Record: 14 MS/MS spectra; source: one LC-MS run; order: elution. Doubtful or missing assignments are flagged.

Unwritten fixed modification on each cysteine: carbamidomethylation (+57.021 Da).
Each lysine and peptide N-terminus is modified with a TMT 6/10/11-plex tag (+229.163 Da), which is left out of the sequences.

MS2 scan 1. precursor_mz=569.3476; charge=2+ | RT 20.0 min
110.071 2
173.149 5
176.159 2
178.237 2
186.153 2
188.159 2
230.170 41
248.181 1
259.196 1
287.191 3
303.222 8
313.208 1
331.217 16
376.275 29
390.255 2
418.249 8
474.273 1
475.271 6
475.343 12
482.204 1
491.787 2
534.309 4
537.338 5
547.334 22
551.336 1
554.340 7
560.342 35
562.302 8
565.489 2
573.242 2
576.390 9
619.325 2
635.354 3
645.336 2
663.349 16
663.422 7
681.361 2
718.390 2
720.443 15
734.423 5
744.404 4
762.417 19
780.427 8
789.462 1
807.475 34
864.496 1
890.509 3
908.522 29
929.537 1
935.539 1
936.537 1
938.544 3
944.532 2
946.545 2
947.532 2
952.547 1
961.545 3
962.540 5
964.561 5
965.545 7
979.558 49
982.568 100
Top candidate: TSGSTVK, probability 99%
Molecular formula: C43[13C]8H90N10[15N]2O16 | Monoisotopic mass: 1136.6807 Da | Cleavages seen: 6 of 6 | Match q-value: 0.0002 | Protein match: PRELI/MSF1 domain-containing protein (PRELID3B, A0ABI7WEU2)
Assigned peaks: cleaved tag = 230.170, a1 = 303.222, b1 = 331.217, y1 = 376.275, a2 = 390.255, b2 = 418.249, b3 = 475.271, y2 = 475.343, a4 = 534.309, parent-H2O++ = 560.342, b4 = 562.302, y3 = 576.390, a5 = 635.354, b5-H2O = 645.336, b5 = 663.349, y4 = 663.422, y5 = 720.443, a6 = 734.423, b6-H2O = 744.404, b6 = 762.417, y6-H2O = 789.462, y6 = 807.475

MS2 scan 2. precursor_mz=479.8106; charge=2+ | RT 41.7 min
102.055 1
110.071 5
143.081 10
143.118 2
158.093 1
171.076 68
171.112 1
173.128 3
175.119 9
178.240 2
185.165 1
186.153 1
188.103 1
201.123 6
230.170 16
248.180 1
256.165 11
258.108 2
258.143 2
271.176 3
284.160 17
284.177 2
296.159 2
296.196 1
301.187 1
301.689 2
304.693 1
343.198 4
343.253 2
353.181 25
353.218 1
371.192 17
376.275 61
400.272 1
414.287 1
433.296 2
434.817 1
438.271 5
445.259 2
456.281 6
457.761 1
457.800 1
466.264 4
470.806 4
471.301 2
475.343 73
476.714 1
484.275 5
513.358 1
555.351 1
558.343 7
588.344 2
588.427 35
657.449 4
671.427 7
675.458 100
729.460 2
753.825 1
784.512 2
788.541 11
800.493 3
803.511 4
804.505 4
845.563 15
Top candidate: unassigned

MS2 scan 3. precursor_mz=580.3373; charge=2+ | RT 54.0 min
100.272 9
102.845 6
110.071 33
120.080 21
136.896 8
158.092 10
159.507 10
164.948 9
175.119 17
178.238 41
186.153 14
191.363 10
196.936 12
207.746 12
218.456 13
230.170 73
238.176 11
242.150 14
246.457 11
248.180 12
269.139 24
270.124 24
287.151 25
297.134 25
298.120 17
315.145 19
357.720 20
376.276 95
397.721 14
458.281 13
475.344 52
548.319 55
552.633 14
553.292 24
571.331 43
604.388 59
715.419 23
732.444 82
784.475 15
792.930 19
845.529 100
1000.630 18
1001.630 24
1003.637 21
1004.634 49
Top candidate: no reliable match

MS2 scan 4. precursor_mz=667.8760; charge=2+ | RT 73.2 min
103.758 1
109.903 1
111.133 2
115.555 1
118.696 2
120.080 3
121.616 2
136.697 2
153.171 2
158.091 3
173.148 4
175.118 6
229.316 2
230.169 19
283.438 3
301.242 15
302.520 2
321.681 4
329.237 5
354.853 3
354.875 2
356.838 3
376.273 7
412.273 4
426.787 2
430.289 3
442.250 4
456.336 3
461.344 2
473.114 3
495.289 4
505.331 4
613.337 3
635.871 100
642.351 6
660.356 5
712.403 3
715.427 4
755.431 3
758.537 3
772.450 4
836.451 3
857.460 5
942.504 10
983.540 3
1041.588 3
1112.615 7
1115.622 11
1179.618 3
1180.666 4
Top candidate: VM(ox)FVGGPNIR, probability 90%
Molecular formula: C57[13C]4H100N15[15N]O15S | Monoisotopic mass: 1333.7379 Da | Cleavages seen: 5 of 9 | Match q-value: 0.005 | Protein match: 3-hydroxyanthranilate 3,4-dioxygenase (HAAO, A0ABI7XLV2)
Assigned peaks: immonium F = 120.080, y1-NH3 = 158.091, y1 = 175.118, cleaved tag = 230.169, a1 = 301.242, b1 = 329.237, b2-CH4SO = 412.273, y6 = 613.337, parent-CH4SO++ = 635.871, y7 = 712.403, b5-CH4SO = 715.427, b6-CH4SO = 772.450, b6 = 836.451, y9-CH4SO = 942.504, b8-CH4SO = 983.540

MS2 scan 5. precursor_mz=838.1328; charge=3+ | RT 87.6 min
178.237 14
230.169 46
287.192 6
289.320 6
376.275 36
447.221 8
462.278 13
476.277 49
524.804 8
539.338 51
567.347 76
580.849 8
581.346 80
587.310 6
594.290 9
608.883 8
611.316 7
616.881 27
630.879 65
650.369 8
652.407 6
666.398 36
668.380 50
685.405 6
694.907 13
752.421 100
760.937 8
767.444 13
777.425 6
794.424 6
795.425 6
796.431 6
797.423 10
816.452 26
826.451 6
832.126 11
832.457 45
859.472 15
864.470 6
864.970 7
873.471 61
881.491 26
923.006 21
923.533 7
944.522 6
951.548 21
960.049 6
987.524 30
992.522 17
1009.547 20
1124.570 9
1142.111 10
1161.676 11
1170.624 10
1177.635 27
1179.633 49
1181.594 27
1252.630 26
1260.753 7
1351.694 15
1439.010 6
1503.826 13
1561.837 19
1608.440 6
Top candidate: GCFKPIVAGDQNVEYK, probability 99%
Molecular formula: C105[13C]12H185N24[15N]3O31S | Monoisotopic mass: 2511.3764 Da | Cleavages seen: 15 of 15 | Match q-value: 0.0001 | Protein match: LIM zinc-binding domain-containing protein (FHL1, A0ABI7WNM9)
Assigned peaks: cleaved tag = 230.169, b1 = 287.192, y1 = 376.275, b2 = 447.221, b4++ = 476.277, b5++ = 524.804, y2 = 539.338, b6++ = 581.346, b3 = 594.290, b7++ = 630.879, y3-H2O = 650.369, b8++ = 666.398, y3 = 668.380, b9++ = 694.907, b10++ = 752.421, y4 = 767.444, b11++ = 816.452, parent-H2O+++ = 832.126, parent-NH3+++ = 832.457, y5-NH3 = 864.470, b12++ = 873.471, y5 = 881.491, b13++ = 923.006, b4 = 951.548, y13++ = 960.049, b14++ = 987.524, y6-NH3 = 992.522, y6 = 1009.547, y7 = 1124.570, b6 = 1161.676, y8 = 1181.594, y9 = 1252.630, b7 = 1260.753, y10 = 1351.694, b10 = 1503.826, y12 = 1561.837

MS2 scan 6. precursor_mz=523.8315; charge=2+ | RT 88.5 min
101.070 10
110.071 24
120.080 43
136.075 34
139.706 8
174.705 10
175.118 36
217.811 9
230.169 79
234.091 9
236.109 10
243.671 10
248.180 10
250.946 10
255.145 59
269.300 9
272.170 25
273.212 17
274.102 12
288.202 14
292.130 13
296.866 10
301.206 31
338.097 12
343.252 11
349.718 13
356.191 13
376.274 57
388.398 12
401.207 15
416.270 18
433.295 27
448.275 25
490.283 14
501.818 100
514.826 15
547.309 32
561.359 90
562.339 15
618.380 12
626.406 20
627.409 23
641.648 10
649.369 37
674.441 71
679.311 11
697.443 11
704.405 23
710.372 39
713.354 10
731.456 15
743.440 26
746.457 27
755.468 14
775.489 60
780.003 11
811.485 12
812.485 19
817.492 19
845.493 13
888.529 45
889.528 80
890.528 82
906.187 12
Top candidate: AFLLTPR, probability 70%
Assigned peaks: immonium F = 120.080, y1 = 175.118, cleaved tag = 230.169, y2-NH3 = 255.145, y2 = 272.170, a1 = 273.212, b1 = 301.206, y3-NH3 = 356.191, b2 = 448.275, parent-H2O++ = 514.826, b3 = 561.359, b4 = 674.441, y6 = 746.457, b5 = 775.489

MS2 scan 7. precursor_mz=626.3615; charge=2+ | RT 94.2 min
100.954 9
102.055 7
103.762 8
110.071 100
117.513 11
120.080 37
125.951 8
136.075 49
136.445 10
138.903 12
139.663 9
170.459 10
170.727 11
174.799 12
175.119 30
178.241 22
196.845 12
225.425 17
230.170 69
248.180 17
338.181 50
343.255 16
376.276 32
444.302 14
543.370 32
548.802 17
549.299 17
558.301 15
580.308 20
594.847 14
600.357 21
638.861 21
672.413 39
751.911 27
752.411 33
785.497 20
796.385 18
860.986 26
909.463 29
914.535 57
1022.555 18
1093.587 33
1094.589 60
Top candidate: no peptide assigned

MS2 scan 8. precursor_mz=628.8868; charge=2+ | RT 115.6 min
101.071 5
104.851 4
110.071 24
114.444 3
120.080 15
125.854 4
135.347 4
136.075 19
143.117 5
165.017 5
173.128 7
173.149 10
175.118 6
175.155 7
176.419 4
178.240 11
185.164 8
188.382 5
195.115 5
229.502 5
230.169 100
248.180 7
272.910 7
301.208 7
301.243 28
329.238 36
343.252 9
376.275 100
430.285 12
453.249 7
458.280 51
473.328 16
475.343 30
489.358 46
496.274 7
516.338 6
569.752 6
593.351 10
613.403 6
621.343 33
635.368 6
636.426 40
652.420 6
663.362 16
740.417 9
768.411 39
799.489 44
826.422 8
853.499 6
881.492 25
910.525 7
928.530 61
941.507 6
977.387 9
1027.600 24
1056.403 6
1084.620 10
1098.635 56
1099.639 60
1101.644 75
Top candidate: unassigned

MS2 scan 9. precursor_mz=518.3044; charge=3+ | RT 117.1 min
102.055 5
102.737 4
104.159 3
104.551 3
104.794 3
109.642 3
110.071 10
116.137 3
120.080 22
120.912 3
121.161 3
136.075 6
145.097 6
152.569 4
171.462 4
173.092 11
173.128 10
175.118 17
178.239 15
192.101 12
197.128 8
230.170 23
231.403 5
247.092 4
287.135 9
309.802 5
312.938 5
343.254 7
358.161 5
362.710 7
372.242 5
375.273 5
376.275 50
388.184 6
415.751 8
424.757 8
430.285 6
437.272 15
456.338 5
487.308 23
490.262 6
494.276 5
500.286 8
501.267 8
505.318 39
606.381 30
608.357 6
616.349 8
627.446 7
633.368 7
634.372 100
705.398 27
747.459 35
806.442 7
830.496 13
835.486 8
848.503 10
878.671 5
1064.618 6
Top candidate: unknown

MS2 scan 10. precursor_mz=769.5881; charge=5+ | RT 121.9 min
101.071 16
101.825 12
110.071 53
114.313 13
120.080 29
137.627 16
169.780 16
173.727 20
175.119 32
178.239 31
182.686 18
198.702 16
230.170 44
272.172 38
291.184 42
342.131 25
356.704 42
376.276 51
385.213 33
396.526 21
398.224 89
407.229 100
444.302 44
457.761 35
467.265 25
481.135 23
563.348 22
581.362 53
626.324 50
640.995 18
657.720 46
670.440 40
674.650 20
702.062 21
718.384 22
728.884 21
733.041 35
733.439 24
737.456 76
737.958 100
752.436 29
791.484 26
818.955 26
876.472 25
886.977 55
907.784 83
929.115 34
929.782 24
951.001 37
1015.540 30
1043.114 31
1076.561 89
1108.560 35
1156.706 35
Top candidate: TIHMTFVPDEEVGGHQGM(ox)ELFVQRPEFQALR, probability 85%
Molecular formula: C168[13C]4H264N45[15N]O50S2 | Monoisotopic mass: 3842.9075 Da | Cleavages seen: 8 of 30 | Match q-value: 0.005 | Protein match: N-acyl-aliphatic-L-amino acid amidohydrolase (GFUS, A0ABI8A0W7)
Assigned peaks: immonium Q = 101.071, immonium H = 110.071, immonium F = 120.080, y1 = 175.119, cleaved tag = 230.170, b3++ = 291.184, internal PDE = 342.131, b4++ = 356.704, b5-H2O++ = 398.224, b5++ = 407.229, b2 = 444.302, b3-H2O = 563.348, b3 = 581.362, y12++ = 752.436, y24+++ = 929.115, y19-CH4SO++ = 1076.561, y19++ = 1108.560

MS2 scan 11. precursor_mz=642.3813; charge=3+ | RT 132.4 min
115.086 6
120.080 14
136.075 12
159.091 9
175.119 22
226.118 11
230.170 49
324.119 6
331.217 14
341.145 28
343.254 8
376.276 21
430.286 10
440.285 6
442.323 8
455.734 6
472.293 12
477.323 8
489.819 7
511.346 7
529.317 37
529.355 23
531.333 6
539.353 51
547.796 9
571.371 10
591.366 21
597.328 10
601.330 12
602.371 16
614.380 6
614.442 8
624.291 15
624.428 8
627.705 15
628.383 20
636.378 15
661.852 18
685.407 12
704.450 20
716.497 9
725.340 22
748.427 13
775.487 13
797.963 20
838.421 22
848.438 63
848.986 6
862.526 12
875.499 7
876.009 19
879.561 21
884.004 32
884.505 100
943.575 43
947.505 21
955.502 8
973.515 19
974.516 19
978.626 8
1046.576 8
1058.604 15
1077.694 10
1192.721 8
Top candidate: unidentified

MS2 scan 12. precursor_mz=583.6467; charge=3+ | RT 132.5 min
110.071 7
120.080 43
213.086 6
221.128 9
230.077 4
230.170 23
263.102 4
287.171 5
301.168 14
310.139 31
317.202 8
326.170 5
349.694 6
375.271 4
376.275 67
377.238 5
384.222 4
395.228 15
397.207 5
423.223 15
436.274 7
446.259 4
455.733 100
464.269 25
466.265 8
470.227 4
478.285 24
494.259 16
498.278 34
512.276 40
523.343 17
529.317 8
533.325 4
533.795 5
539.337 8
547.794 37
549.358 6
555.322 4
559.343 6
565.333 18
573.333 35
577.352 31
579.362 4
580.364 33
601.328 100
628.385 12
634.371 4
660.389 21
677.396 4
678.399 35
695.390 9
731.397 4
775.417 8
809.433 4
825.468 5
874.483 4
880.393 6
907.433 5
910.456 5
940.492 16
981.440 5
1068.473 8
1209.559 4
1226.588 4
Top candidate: FTVTFDNDGFK, probability 99%
Molecular formula: C76[13C]8H123N15[15N]2O23 | Monoisotopic mass: 1747.9187 Da | Cleavages seen: 10 of 10 | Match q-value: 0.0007 | Protein match: Galectin (LGALS2, A0ABI7ZHP8)
Assigned peaks: immonium F = 120.080, cleaved tag = 230.170, y1 = 376.275, b1 = 377.238, b2 = 478.285, y2 = 523.343, a3 = 549.358, b3-H2O = 559.343, b3 = 577.352, y3 = 580.364, b4-H2O = 660.389, b4 = 678.399, y4 = 695.390, y5 = 809.433, b5 = 825.468, y6-NH3 = 907.433, b6 = 940.492, b9-NH3 = 1209.559, b9 = 1226.588

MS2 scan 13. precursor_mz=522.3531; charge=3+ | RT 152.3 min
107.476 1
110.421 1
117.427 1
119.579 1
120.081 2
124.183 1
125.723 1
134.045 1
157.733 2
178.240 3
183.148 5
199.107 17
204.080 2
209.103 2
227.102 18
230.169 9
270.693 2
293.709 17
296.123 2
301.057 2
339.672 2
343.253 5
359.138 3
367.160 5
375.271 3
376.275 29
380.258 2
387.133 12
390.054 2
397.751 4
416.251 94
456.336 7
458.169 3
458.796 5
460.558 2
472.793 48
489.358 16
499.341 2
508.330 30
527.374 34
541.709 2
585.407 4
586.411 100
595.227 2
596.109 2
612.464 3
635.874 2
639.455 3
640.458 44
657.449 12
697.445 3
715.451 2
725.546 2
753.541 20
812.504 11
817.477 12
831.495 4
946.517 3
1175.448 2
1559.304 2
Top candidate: no confident match

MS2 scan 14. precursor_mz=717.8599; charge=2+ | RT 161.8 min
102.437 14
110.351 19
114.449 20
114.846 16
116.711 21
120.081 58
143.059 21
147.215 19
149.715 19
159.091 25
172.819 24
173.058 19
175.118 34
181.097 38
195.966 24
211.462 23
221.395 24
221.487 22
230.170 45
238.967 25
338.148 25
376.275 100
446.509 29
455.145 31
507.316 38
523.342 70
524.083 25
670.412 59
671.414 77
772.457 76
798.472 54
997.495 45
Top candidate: no reliable match

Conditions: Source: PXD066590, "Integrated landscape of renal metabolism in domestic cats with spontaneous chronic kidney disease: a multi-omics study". The analysed material came from Felis catus. The sample was digested using trypsin. The instrument was Orbitrap Fusion Lumos.